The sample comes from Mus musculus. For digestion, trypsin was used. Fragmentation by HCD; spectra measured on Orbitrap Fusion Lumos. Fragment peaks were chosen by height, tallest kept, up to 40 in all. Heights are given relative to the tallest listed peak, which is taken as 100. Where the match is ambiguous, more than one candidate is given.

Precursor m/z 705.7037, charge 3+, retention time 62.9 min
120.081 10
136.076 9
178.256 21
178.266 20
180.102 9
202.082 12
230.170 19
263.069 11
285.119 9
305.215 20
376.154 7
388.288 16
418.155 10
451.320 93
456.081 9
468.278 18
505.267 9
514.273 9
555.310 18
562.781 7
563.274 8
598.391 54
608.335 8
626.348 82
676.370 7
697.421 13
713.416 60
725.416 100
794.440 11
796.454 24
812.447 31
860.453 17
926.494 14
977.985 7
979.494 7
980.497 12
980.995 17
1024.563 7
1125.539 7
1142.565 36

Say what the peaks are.
* 120.081 = imm(F)
* 136.076 = imm(Y)
* 202.082 = int SN
* 263.069 = int M(ox)D
* 305.215 = cleaved tag
* 376.154 = int DLM(ox)
* 418.155 = int SNTD
* 451.320 = y1
* 468.278 = b1
* 555.310 = b2
* 598.391 = y2
* 608.335 = b3-H2O
* 626.348 = b3
* 697.421 = a4
* 713.416 = y3
* 725.416 = b4
* 794.440 = b5-H2O
* 796.454 = y4-CH4SO
* 812.447 = b5
* 860.453 = y4
* 926.494 = b6
* 1024.563 = y6-CH4SO
* 1125.539 = b8-NH3
* 1142.565 = b8

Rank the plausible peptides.
(tmtpro)-YSAVSNTDLM(ox)DFK(tmtpro)
Reliability: 0.99

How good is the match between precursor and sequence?
The m/z should be 705.7023 in theory, so the error is +2.0 ppm.